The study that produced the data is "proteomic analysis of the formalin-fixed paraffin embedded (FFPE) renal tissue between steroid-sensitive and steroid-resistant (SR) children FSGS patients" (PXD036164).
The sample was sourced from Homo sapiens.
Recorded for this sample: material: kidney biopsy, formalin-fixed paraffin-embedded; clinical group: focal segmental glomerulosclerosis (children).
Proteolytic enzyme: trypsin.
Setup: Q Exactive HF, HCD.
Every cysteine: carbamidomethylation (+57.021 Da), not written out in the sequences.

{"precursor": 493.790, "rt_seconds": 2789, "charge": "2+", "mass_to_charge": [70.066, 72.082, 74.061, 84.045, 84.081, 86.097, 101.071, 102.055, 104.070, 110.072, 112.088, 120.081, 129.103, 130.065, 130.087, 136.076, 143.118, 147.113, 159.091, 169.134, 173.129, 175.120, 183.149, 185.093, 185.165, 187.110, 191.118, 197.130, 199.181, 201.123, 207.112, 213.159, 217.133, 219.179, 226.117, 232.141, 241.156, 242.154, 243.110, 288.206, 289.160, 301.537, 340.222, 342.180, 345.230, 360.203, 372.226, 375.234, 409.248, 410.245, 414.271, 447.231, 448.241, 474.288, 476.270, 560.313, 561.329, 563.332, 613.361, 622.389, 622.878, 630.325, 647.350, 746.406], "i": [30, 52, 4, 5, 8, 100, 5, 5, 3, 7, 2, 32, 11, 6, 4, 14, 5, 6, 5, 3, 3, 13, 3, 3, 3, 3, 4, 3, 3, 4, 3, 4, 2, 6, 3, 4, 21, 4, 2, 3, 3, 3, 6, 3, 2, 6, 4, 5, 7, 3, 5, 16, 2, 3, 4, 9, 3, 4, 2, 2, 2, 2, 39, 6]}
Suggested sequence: (fo)-VLVSLSAGGR
Estimated probability: 90%
PTMs: formylation on the N-terminus
Molecular formula: C42H75N13O14
Calculated mass: 985.5556 Da
Share of listed intensity explained: 56%
Bonds covered: 8 of 9
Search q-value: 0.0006
Observed mass: 985.565 Da
Residues the ladder does not order: V1-L2
Peak assignments: y1 +R (175.120), y2 +G (232.141), y3 +G (289.160), y4 +A (360.203), y5 +S (447.231), y6 +L (560.313), y7 +S (647.350), y8 +V (746.406), b2 +(fo)-VL (241.156), b3 +V (340.222), y7-NH3 (630.325), b4-H2O (409.248), a2 (213.159), SL-CO internal (173.129), VS internal (187.110), SL internal (201.123), imm. V (72.082), imm. L/I (86.097), imm. R-NH3 (112.088)